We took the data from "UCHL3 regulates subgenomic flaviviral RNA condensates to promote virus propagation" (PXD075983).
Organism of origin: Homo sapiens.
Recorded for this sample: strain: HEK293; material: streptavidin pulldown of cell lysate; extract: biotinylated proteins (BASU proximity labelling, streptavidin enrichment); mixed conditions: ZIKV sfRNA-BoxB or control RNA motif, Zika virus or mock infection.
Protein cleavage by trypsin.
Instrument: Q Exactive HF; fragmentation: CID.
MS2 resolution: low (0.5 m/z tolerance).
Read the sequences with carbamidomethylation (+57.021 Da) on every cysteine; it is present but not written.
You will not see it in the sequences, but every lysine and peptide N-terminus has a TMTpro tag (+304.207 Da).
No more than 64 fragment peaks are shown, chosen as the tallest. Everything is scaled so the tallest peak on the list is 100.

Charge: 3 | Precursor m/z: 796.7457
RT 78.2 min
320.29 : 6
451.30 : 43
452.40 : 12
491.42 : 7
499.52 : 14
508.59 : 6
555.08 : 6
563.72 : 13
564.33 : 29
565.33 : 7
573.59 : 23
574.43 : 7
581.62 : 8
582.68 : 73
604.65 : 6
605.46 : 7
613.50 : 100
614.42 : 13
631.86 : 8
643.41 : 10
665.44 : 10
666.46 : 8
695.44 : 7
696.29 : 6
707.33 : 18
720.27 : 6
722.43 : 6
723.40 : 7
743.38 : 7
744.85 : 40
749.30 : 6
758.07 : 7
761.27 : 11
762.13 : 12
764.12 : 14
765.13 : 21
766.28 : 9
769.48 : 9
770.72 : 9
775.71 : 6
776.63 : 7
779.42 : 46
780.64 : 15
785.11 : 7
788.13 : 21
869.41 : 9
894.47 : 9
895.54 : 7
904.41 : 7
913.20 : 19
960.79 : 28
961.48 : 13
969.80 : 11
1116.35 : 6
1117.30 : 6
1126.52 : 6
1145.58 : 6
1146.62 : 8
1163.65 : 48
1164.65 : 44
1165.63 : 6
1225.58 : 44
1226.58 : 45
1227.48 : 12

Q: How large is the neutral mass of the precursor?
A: In daltons, 2387.215, from (m/z − 1.00728) × 3.

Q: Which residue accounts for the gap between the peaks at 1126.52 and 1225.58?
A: The step is 99.06; valine (V) has residue mass 99.07 and matches it.

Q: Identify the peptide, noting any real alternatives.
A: {"SDTNM[+15.9949]EQVPATNDTIK": "very high"}

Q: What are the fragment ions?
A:
451.30  y1
564.33  y2
665.44  y3
894.47  y5
1163.65  y8
582.68  y8++
631.86  y9++
722.43  b4
869.41  b5
1126.52  b7
563.72  b7++
1225.58  b8
613.50  b8++
913.20  b14++
969.80  b15++
1146.62  y8-NH3
452.40  y1 M+1
565.33  y2 M+1
1164.65  y8 M+1

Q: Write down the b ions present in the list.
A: b4, b5, b7, b8, b14 and b15.

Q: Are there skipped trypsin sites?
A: Missed sites: 0.